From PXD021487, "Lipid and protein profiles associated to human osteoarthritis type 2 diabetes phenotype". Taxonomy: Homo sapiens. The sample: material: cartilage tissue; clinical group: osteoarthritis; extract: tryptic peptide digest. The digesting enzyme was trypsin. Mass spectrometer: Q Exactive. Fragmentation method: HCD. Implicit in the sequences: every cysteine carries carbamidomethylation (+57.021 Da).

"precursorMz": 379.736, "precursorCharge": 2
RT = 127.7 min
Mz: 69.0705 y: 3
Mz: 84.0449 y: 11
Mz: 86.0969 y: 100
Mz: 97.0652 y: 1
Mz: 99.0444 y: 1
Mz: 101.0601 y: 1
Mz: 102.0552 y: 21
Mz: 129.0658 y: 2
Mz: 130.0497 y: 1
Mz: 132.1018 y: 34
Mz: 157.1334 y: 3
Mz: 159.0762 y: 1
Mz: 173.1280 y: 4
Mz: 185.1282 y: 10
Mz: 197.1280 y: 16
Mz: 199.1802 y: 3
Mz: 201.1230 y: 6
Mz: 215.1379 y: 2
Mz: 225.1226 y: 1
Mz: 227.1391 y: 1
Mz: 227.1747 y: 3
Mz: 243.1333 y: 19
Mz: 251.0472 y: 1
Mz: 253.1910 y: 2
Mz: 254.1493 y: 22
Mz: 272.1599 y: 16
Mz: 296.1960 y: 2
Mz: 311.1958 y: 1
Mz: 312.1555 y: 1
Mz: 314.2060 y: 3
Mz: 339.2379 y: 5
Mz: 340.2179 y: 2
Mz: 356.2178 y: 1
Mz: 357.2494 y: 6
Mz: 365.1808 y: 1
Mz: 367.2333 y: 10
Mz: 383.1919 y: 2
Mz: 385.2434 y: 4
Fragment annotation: 132.1018 = y1 +I, 185.1282 = b2 +LA, 272.1599 = b3 +S, 385.2434 = b4 +L, 243.1333 = y2-H2O, 356.2178 = y3-H2O, 254.1493 = b3-H2O, 367.2333 = b4-H2O, 157.1334 = a2, 357.2494 = a4, 159.0762 = internal AS, 173.1280 = internal SL-CO, 199.1802 = internal LI-CO, 201.1230 = internal SL, 227.1747 = internal LI, 296.1960 = internal SLI-H2O, 314.2060 = internal SLI, 84.0449 = immonium E-H2O, 86.0969 = immonium L/I, 102.0552 = immonium E
Proposed peptides: {"LASLIEI": 0.80}
Precursor neutral mass: 757.457 Da